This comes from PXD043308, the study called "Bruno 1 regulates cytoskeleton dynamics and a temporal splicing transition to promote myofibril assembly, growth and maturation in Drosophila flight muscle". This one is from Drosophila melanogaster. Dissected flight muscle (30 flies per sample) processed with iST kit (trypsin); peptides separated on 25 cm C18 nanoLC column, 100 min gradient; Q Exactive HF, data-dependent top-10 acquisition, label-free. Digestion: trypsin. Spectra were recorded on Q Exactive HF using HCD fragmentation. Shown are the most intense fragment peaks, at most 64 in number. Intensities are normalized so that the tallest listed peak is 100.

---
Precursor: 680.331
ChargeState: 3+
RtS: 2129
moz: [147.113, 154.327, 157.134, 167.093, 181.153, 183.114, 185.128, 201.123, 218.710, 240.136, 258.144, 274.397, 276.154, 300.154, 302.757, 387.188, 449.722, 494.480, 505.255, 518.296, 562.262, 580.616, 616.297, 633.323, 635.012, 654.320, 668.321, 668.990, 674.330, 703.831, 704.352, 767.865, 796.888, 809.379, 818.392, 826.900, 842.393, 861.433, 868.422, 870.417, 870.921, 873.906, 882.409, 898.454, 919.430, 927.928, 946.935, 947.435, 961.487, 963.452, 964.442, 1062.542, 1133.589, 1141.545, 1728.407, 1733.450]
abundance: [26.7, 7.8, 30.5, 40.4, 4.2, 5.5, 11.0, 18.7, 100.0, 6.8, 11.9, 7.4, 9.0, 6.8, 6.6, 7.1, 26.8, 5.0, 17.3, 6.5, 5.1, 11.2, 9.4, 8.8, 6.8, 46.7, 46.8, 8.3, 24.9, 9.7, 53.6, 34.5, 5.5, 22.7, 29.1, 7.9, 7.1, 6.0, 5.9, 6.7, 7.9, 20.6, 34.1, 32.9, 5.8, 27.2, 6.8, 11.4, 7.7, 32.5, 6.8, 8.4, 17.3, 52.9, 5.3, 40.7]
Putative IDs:
  LADELRAEQDH[+57.0215]AQTQEK (0.90)
Monoisotopic mass: 2037.9716 Da
Bonds covered: 11 of 16
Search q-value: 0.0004
Precursor neutral mass: 2037.971 Da
Order not fixed by the main ion series: E4-E8, Q9-D10
What each peak is: 147.113 [y_1+], 157.134 [a_2+], 185.128 [b_2+], 258.144 [y_2-H2O+], 276.154 [y_2+], 300.154 [b_3+], 387.188 [y_3-NH3+], 449.722 [y_7++], 505.255 [y_4+], 562.262 [b_10-H2O++], 580.616 [y_14+++], 616.297 [y_5-NH3+], 633.323 [y_5+], 668.321 [b_11++], 674.330 [precursor-H2O+++], 703.831 [b_12++], 704.352 [y_6+], 767.865 [b_13++], 796.888 [y_13-H2O++], 809.379 [b_14-H2O++], 818.392 [b_14++], 870.417 [y_14++], 870.921 [y_14++ iso1], 873.906 [b_15-NH3++], 882.409 [b_15++], 898.454 [b_8+], 919.430 [y_15-NH3++], 927.928 [y_15++], 946.935 [b_16++], 947.435 [b_16++ iso1], 963.452 [y_16++], 1141.545 [b_10+]